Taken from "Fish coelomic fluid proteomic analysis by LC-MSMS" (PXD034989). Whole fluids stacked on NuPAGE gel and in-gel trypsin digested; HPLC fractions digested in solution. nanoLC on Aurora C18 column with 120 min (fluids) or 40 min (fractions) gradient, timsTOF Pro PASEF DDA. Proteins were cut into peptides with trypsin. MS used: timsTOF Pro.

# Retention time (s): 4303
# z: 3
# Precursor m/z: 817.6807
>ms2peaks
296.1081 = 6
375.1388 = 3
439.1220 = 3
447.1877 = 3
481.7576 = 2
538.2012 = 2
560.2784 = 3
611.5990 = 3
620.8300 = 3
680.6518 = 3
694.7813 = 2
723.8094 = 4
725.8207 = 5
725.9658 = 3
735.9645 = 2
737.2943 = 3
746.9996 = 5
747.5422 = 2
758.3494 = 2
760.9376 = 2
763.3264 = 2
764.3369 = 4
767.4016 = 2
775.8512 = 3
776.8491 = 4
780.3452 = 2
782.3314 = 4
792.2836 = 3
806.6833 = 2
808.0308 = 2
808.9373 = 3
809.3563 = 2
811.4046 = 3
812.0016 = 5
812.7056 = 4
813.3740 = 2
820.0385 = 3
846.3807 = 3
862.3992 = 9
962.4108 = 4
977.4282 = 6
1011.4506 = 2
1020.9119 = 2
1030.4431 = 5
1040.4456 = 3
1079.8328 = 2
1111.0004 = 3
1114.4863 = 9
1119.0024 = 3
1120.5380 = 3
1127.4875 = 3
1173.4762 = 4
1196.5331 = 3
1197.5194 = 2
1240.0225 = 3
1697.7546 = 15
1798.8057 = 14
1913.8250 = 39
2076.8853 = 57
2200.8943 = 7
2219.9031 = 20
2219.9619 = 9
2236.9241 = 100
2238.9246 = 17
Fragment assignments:
| m/z | ion |
|---|---|
| 763.3264 | y6+ |
| 862.3992 | y7+ +V |
| 977.4282 | y8+ +D |
| 1114.4863 | y9+ +H |
| 775.8512 | y13++ |
| 1697.7546 | y14+ +F |
| 1798.8057 | y15+ +T |
| 1913.8250 | y16+ +D |
| 2076.8853 | y17+ +Y |
| 2236.9241 | y18+ +C(cam) |
| 375.1388 | b3+ +DVC(cam) |
| 538.2012 | b4+ +Y |
| 1030.4431 | y17-NH3++ |
| 2219.9031 | y18-NH3+ |
| 812.0016 | precursor-NH3+++ |
Candidate: DVC(cam)YDTFTATYHDVGSEWER
Conf.: near certain
Could also be: nothing close
Modified residues: carbamidomethylation on C3
Formula: C107H147N27O38S
Calculated mass: 2450.0121 Da
Precursor mass error: +3.3 ppm
Share of listed intensity explained: 63%
Backbone bonds with an ion: 10 of 19
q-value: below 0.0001
Protein: Fibronectin (fn1a, A0ABM3DPW9)